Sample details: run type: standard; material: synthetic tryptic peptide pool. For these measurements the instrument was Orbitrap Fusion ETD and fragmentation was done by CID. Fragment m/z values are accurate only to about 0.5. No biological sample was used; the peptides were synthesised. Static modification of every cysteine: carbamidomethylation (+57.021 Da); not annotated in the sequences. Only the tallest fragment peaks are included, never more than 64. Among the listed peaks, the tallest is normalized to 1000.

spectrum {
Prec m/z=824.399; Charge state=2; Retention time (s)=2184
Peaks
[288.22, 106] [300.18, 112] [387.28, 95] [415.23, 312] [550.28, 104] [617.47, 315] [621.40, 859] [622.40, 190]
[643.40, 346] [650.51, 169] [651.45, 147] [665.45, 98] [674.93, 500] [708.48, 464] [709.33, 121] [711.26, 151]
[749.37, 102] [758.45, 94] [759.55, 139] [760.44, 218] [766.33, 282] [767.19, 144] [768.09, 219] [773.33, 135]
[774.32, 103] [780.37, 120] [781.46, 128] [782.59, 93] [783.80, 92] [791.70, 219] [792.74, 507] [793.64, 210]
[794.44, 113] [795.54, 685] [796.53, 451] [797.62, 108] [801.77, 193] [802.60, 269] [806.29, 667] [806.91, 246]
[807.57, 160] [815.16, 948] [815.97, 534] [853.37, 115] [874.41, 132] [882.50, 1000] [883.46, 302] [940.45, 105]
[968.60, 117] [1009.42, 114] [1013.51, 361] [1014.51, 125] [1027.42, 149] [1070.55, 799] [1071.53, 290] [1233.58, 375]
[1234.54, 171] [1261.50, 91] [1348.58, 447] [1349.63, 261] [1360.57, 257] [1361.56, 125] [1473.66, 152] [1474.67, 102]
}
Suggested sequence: LWDYGMSSSPHVLR
Certainty: 0.99
Alternatives: -
Elemental formula: C74H110N20O21S
Calculated mass: 1646.7875 Da
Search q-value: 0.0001
Observed mass: 1646.783 Da
Order not shown by the fragments: P10-H11
Peak annotations: y2 at 288.22 | b2 at 300.18 | y3 at 387.28 | b3 at 415.23 | a4 at 550.28 | y11²⁺ at 617.47 | y5 at 621.40 | y5 M+1 at 622.40 | y12²⁺ at 674.93 | y6 at 708.48 | y6 M+1 at 709.33 | b6 at 766.33 | b6 M+1 at 767.19 | y13²⁺ at 768.09 | y7 at 795.54 | y7 M+1 at 796.53 | precursor-H2O²⁺ at 815.16 | b7 at 853.37 | y8 at 882.50 | y8 M+1 at 883.46 | b8 at 940.45 | b9-H2O at 1009.42 | y9 at 1013.51 | y9 M+1 at 1014.51 | b9 at 1027.42 | y10 at 1070.55 | y10 M+1 at 1071.53 | y11 at 1233.58 | y11 M+1 at 1234.54 | b11 at 1261.50 | y12 at 1348.58 | y12 M+1 at 1349.63 | b12 at 1360.57 | b12 M+1 at 1361.56 | b13 at 1473.66 | b13 M+1 at 1474.67